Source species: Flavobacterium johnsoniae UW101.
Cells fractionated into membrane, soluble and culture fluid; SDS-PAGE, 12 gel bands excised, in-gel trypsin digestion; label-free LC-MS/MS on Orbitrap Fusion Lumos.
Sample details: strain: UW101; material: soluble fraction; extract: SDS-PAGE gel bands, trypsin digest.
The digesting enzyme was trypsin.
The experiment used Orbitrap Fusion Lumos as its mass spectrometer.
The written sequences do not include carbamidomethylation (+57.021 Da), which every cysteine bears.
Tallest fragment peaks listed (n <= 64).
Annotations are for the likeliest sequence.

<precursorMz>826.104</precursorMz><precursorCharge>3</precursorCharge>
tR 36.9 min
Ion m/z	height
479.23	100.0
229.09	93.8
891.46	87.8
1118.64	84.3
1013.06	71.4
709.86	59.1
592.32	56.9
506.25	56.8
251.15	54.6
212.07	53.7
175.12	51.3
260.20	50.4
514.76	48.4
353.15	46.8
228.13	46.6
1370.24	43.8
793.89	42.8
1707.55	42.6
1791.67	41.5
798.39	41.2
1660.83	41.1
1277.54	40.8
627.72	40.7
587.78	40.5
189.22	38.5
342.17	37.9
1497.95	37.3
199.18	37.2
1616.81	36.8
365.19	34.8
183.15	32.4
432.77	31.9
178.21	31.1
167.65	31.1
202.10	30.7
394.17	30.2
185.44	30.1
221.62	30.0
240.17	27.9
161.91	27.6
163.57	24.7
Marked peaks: 479.23 (b_4), 229.09 (b_2), 891.46 (b_8), 709.86 (b_12(2+)), 592.32 (b_5), 506.25 (b_9-17(2+)), 212.07 (b_2-17), 260.20 (y_2), 514.76 (b_9(2+)), 587.78 (b_10-17(2+)), 342.17 (b_3), 365.19 (NLH internal)
Candidate: NNLHIIGEHYLNIQQNLMALK (90%)
Modified residues: none | Formula: C110H178N32O31S | Intensity explained: 38% | Backbone bonds with an ion: 8 of 20 | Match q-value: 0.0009 | Residues whose order the peaks leave open: I6-E8, Y10-N12, I13-A19, L20-K21